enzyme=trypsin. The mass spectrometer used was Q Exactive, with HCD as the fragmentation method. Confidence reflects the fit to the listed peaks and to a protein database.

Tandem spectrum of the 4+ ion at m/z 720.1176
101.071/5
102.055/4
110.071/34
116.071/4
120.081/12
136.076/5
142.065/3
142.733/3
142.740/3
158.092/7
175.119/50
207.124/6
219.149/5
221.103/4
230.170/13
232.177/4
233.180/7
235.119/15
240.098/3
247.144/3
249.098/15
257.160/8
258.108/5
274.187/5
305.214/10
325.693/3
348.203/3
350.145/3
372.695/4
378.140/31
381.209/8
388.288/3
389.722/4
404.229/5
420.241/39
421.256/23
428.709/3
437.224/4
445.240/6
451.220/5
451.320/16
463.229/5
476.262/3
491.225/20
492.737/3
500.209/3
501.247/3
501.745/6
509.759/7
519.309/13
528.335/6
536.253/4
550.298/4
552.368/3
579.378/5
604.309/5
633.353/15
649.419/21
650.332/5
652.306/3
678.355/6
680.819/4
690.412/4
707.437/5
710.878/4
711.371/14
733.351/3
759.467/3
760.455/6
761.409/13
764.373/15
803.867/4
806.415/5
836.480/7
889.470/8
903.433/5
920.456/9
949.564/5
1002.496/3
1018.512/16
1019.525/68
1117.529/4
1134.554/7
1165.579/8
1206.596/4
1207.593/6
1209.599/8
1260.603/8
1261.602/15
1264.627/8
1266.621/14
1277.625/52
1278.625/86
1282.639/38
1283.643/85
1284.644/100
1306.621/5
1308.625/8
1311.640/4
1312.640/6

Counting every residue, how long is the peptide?
It contains 20 residues.

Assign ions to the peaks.
* 451.320 = y1 +K[+304.2071]
* 552.368 = y2 +T
* 649.419 = y3 +P
* 420.241 = b1 +[+304.2071]-D
* 650.332 = b3 +TE
* 764.373 = b4 +N
* 451.220 = b5^2 +H
* 501.745 = b6^2 +T
* 652.306 = b9^2 +SVD
* 680.819 = b10^2 +G
* 759.467 = y4-H2O
* 760.455 = y4-NH3
* 492.737 = b6-H2O^2
* 536.253 = b7-H2O^2
* 803.867 = b12-H2O^2
* 101.071 = imm Q
* 102.055 = imm E
* 110.071 = imm H
* 136.076 = imm Y
* 305.214 = tag ion

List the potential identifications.
[+304.2071]-DTENHTSVDGYTEPHIQPTK[+304.2071] (99%)

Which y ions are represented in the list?
y1, y2 and y3.

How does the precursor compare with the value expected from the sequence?
Referenced to the computed m/z of 720.1182, the error is -0.9 ppm.